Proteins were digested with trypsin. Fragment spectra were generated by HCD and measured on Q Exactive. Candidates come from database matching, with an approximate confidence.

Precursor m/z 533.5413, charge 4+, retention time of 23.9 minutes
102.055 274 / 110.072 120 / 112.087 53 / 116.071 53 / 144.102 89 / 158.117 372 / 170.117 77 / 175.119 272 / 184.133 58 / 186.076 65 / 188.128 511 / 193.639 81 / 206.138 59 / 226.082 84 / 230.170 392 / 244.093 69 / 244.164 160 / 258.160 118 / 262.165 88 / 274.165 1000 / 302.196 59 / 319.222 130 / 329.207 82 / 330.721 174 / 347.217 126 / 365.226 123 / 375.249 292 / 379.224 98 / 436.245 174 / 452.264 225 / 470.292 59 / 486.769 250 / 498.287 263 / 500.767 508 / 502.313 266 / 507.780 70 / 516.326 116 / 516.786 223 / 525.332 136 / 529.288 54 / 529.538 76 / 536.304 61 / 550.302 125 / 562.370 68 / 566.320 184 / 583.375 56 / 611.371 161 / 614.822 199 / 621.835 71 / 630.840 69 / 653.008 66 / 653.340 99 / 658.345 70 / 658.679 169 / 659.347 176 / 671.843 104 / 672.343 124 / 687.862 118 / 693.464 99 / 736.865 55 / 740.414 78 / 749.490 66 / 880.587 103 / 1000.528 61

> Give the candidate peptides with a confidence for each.
[TMT6plex]-RELENEVENEQK[TMT6plex]R [99%]

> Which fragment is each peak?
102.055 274 [imm. E] / 110.072 120 [unassigned] / 112.087 53 [imm. R-NH3] / 116.071 53 [unassigned] / 144.102 89 [unassigned] / 158.117 372 [unassigned] / 170.117 77 [unassigned] / 175.119 272 [y1] / 184.133 58 [unassigned] / 186.076 65 [unassigned] / 188.128 511 [unassigned] / 193.639 81 [b1²⁺] / 206.138 59 [unassigned] / 226.082 84 [unassigned] / 230.170 392 [intact tag] / 244.093 69 [unassigned] / 244.164 160 [unassigned] / 258.160 118 [b2²⁺] / 262.165 88 [unassigned] / 274.165 1000 [unassigned] / 302.196 59 [unassigned] / 319.222 130 [unassigned] / 329.207 82 [unassigned] / 330.721 174 [y3²⁺] / 347.217 126 [unassigned] / 365.226 123 [unassigned] / 375.249 292 [unassigned] / 379.224 98 [b4²⁺] / 436.245 174 [b5²⁺] / 452.264 225 [y5²⁺] / 470.292 59 [unassigned] / 486.769 250 [unassigned] / 498.287 263 [b2-NH3] / 500.767 508 [b6²⁺] / 502.313 266 [unassigned] / 507.780 70 [y6-H2O²⁺] / 516.326 116 [unassigned] / 516.786 223 [y6²⁺] / 525.332 136 [unassigned] / 529.288 54 [precursor-NH3⁴⁺] / 529.538 76 [precursor-NH3⁴⁺+i] / 536.304 61 [unassigned] / 550.302 125 [b7²⁺] / 562.370 68 [unassigned] / 566.320 184 [y7²⁺] / 583.375 56 [unassigned] / 611.371 161 [b3-NH3] / 614.822 199 [b8²⁺] / 621.835 71 [y8-H2O²⁺] / 630.840 69 [y8²⁺] / 653.008 66 [unassigned] / 653.340 99 [unassigned] / 658.345 70 [unassigned] / 658.679 169 [unassigned] / 659.347 176 [unassigned] / 671.843 104 [b9²⁺] / 672.343 124 [b9²⁺+i] / 687.862 118 [y9²⁺] / 693.464 99 [unassigned] / 736.865 55 [unassigned] / 740.414 78 [b4-NH3] / 749.490 66 [unassigned] / 880.587 103 [unassigned] / 1000.528 61 [b6]

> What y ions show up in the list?
y1, y3, y5, y6, y7, y8 and y9.

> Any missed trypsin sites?
Yes; the enzyme missed 2, after R1 and K12.

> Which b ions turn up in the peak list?
b1, b2, b4, b5, b6, b7, b8 and b9.

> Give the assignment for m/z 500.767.
At m/z 500.767: b6²⁺, corresponding to the first 6 residues (RELENE), charge 2+.